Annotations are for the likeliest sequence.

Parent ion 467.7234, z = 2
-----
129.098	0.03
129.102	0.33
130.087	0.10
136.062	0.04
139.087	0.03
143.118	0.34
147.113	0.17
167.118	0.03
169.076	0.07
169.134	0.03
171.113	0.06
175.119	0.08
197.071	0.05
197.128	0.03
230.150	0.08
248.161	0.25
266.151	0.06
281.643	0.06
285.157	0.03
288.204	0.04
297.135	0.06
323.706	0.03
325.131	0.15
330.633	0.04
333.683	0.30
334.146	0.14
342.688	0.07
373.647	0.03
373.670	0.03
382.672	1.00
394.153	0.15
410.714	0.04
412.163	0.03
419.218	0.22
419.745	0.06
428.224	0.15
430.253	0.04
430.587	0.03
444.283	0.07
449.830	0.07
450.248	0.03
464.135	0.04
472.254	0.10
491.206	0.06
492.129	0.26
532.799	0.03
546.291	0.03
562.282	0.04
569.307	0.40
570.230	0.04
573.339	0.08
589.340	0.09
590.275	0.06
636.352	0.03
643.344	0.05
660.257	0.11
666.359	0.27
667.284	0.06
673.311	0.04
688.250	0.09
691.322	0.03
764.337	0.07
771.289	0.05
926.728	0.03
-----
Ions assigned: a2 at 143.118; b2 at 171.113; y1 at 175.119; y5-H3PO4²⁺ at 285.157; y6-H3PO4²⁺ at 333.683; y5²⁺ at 334.146; y6-H2O²⁺ at 373.670; y6²⁺ at 382.672; y4-H3PO4 at 472.254; y5-H3PO4 at 569.307; y4 at 570.230; y6-H3PO4 at 666.359; y5 at 667.284; y6 at 764.337
ID: GLPPS[Phospho]VER (0.99)
Modifications: phosphorylation on S5; Chemical formula: C37H64N11O15P; Calculated monoisotopic mass: 933.4321 Da; Matched intensity: 44%; Bonds covered: 4 of 7; Neutral mass: 933.432 Da; Stretches of unproven order: G1-L2, S5-E7

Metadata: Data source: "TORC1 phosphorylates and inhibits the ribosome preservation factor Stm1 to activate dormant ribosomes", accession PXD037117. Species in the dataset: Saccharomyces cerevisiae and Homo sapiens. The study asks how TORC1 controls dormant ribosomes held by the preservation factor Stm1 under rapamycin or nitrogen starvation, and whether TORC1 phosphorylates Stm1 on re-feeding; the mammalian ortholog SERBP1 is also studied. Conditions of this sample: extract: phosphopeptides (Fe(III)-IMAC enrichment). MS/MS acquired on Orbitrap Fusion Lumos.